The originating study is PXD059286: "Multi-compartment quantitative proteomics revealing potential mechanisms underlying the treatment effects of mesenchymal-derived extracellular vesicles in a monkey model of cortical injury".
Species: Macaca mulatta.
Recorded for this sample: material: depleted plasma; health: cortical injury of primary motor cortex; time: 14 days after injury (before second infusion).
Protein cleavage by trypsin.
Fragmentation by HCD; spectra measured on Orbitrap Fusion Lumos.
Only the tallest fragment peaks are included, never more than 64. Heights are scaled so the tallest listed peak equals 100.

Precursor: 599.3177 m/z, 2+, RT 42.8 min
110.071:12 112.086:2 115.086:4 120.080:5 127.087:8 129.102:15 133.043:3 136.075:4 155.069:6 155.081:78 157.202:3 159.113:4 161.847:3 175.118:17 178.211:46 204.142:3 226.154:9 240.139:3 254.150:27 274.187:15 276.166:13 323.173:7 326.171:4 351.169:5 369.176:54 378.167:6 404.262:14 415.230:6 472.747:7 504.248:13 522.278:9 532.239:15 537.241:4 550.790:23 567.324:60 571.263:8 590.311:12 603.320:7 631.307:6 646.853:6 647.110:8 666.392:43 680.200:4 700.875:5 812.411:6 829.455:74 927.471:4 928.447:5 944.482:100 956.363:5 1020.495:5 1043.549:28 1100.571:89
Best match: PGVDYVYKTR (0.99)
Modifications: none
Formula: C55H84N14O16
Theoretical neutral mass: 1196.6190 Da
Error: +1.6 ppm
Backbone bonds with an ion: 9 of 9
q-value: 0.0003
Precursor neutral mass: 1196.621 Da
Residues the ladder does not order: none
Assigned peaks: immonium R-NH3 112.086 | a2 127.087 | immonium Y 136.075 | b2 155.081 | y1 175.118 | a3 226.154 | b3 254.150 | y2 276.166 | b4-H2O 351.169 | b4 369.176 | int(VDY) 378.167 | y3 404.262 | y6 2+ 415.230 | y7 2+ 472.747 | a5 504.248 | y8 2+ 522.278 | b5 532.239 | y9 2+ 550.790 | y4 567.324 | precursor-H2O 2+ 590.311 | b6 631.307 | y5 666.392 | y6 829.455 | y7 944.482 | y8 1043.549 | y9 1100.571